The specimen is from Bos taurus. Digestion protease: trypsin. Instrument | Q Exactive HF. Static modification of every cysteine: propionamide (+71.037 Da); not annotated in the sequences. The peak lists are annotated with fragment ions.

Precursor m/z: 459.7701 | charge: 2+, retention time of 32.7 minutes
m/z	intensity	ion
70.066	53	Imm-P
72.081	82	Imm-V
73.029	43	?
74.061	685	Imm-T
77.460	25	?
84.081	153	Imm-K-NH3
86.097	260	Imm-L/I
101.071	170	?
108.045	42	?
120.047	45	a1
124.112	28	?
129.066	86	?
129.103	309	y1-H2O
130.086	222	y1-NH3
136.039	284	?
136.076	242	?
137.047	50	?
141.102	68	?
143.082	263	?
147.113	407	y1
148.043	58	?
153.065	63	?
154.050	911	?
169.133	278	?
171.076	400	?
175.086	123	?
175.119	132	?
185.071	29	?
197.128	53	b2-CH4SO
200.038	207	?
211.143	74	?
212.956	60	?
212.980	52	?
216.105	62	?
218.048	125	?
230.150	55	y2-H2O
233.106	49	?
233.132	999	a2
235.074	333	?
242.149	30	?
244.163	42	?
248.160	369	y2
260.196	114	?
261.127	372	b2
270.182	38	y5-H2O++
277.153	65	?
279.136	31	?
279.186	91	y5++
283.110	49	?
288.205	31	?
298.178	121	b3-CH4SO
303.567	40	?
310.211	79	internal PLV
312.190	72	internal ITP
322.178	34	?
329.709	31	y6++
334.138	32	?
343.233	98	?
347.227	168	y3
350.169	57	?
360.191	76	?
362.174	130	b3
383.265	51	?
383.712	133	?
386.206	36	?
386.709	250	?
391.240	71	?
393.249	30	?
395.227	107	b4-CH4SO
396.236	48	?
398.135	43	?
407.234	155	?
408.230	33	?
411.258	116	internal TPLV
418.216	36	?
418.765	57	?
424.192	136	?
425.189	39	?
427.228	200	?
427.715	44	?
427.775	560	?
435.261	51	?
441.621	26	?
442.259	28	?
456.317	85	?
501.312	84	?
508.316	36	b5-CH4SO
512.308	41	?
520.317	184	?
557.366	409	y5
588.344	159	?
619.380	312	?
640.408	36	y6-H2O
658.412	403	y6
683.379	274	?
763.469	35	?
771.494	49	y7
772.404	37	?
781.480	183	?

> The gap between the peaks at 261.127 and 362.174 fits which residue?
Difference 101.047, in line with threonine (T) (residue mass 101.048).

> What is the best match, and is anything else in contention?
M[+15.9949]ITPLVTK
Estimated confidence: 0.99
Another precursor seems to contribute: SM[+15.9949]YLM[+15.9949]IK (2+, m/z 459.23): b2 (235.074), y2 (260.196), b3 (398.135), y3 (407.234), y4 (520.317), y5 (683.379)